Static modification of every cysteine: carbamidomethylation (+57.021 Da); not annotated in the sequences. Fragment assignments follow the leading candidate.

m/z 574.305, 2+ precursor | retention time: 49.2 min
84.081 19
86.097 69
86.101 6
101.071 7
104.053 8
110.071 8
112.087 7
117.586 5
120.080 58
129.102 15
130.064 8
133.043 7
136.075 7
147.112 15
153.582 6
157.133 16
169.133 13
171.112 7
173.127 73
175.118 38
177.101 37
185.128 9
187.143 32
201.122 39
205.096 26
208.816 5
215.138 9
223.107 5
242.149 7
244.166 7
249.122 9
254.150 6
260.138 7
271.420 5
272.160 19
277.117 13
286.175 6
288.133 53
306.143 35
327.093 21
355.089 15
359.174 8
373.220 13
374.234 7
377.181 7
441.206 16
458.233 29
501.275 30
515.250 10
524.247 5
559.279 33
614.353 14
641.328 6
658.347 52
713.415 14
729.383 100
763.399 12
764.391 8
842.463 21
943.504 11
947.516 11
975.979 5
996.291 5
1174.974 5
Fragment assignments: 729.383: y7; 173.127: int VT-CO; 86.097: Imm-L/I; 120.080: Imm-F; 288.133: b3-H2O; 658.347: y6; 201.122: int VT; 175.118: y1; 177.101: a2; 306.143: b3; 559.279: y5; 187.143: int TI-CO; 458.233: y4; 205.096: b2; 842.463: y8; 272.160: int AVT; 441.206: y4-NH3; 157.133: int IA-CO; 215.138: int TI; 249.122: int FT; 185.128: int IA; 112.087: Imm-R-NH3; 171.112: int AV; 286.175: int TIA; 254.150: int AVT-H2O
Likeliest peptide: GFTIAVTPGER
Reliability: 99%
Other contenders: none found
Mods: none
Calculated monoisotopic mass: 1146.6033 Da
Explained intensity: 68%
Cleavages seen: 7 of 10
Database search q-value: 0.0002
Protein's organism: Nitrospira moscoviensis
Stretches of unproven order: G1-F2, P8-E10

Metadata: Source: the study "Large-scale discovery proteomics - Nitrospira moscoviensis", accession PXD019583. Sample species: Nitrospira moscoviensis. Cleavage enzyme: trypsin. The experiment used Q Exactive as its mass spectrometer.